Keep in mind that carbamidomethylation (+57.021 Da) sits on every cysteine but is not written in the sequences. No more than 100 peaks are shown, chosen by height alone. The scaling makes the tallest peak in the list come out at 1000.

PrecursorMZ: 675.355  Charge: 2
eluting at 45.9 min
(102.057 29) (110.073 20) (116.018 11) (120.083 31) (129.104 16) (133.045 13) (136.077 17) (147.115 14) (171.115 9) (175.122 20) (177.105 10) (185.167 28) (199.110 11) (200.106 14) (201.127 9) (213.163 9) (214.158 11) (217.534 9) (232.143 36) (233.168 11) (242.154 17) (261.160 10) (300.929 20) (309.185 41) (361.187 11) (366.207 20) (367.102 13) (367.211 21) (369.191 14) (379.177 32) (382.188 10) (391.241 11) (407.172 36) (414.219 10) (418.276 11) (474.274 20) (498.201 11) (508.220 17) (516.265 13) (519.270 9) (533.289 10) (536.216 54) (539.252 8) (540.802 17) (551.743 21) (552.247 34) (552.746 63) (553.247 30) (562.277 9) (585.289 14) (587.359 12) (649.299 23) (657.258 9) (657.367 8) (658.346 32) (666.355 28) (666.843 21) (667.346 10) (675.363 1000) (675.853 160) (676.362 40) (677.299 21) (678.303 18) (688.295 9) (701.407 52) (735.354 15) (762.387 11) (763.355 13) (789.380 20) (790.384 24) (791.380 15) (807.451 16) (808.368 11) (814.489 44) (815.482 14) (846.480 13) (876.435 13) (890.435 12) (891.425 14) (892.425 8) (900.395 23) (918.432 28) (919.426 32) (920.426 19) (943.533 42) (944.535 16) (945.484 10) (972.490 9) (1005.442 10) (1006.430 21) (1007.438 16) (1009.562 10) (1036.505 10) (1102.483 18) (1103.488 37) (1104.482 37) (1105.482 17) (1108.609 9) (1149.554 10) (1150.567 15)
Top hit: (-17.03)-QGTHEINLLEGR [near certain]
Chemical formula: C57H92N18O20
Calculated monoisotopic mass: 1348.6735 Da
Matched intensity: 18%
Peaks accounted for: 102.057 = E immonium; 110.073 = H immonium; 175.122 = y1+; 232.143 = y2+; 361.187 = y3+; 379.177 = a4+; 407.172 = b4+; 474.274 = y4+; 508.220 = a5+; 536.216 = b5+; 540.802 = y9++; 587.359 = y5+; 649.299 = b6+; 666.843 = p-NH3++; 667.346 = p-NH3++ isotope; 701.407 = y6+; 814.489 = y7+; 876.435 = b8+; 943.533 = y8+; 944.535 = y8+ isotope; 972.490 = b9-NH3+

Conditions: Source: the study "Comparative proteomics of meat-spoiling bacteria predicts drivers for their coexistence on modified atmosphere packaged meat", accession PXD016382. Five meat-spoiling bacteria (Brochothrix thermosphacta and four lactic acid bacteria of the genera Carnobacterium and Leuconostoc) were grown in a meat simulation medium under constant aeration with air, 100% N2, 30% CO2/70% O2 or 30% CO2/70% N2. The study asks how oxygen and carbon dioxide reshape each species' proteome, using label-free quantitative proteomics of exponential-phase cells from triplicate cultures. Experimental condition: material: bacterial cells; medium: meat simulation medium; time: exponential growth phase. Peptides were generated by digestion with trypsin. Instrument: Q Exactive HF-X (fragmentation by HCD).